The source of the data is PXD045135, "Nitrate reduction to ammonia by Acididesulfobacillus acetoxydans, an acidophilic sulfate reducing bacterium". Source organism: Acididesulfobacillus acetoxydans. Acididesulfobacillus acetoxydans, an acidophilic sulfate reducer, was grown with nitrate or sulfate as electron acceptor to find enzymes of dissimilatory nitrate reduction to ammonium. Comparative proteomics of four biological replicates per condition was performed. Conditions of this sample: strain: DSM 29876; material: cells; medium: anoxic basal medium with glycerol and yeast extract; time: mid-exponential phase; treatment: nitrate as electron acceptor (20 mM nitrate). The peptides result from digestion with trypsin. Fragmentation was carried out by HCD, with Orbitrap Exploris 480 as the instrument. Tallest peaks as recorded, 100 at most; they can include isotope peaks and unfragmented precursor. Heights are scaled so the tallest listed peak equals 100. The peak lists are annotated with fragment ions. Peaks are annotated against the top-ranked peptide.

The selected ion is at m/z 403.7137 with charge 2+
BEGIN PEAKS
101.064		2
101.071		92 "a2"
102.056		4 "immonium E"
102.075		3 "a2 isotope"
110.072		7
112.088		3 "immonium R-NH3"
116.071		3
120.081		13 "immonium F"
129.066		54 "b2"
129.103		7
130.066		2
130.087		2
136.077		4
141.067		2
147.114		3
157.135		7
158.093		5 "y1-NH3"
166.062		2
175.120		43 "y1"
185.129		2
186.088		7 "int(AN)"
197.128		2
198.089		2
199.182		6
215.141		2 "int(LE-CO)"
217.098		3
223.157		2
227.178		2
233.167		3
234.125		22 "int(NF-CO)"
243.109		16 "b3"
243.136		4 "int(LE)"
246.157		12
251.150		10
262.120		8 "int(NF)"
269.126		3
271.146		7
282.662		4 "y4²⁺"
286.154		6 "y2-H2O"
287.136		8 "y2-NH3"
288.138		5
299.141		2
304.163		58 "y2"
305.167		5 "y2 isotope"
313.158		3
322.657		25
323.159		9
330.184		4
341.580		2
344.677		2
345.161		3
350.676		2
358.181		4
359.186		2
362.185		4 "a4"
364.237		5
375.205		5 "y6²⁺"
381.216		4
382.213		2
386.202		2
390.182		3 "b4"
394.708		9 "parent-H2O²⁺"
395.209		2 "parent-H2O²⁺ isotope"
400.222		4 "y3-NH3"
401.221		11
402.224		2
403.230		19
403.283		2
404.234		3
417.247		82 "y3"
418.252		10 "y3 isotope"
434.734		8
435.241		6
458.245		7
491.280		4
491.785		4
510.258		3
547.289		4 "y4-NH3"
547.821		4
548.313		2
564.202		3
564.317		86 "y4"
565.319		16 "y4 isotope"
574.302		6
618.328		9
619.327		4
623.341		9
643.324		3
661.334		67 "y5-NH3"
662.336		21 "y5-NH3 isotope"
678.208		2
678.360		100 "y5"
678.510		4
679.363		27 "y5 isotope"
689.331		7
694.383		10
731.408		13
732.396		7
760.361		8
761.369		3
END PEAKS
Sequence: GANFLER (99%)
Formula: C35H55N11O11 | Monoisotopic mass: 805.4083 Da | Bond coverage: 6 of 6 | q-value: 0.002 | Organism: Acididesulfobacillus acetoxydans | Measured neutral mass: 805.413 Da